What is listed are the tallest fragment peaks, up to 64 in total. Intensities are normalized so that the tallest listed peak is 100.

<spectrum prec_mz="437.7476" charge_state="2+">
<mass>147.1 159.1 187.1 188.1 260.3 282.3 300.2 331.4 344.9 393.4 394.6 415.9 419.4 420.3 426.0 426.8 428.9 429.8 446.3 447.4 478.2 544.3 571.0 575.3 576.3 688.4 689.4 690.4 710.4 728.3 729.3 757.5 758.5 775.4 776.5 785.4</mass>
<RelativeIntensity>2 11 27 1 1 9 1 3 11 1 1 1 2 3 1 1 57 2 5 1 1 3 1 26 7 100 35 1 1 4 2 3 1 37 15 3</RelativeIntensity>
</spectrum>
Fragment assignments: [(147.1, "y1 +K"), (331.4, "y3 +AL"), (446.3, "y4 +D"), (575.3, "y5 +E"), (688.4, "y6 +L"), (344.9, "y6^2"), (775.4, "y7 +S"), (187.1, "b2 +VS"), (544.3, "b5 +LED"), (728.3, "b7 +AL"), (757.5, "y7-H2O"), (282.3, "b3-H2O"), (159.1, "a2"), (428.9, "precursor-H2O^2"), (447.4, "y4 M+1"), (576.3, "y5 M+1"), (689.4, "y6 M+1"), (729.3, "b7 M+1"), (776.5, "y7 M+1")]
Match: VSLEDALK [0.99]
Theoretical neutral mass: 873.4807 Da
Mass error: -0.1 ppm
Share of listed intensity explained: 94%
Backbone bonds with an ion: 6 of 7
Precursor neutral mass: 873.481 Da

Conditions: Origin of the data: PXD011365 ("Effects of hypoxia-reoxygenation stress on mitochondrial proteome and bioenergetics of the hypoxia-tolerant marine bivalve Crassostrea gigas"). This one is from Magallana gigas. The sample: material: gill mitochondria; extract: phosphoprotein-enriched mitochondrial proteins. Protease used: trypsin. Fragments were measured at unit resolution, so match them within 0.5 m/z.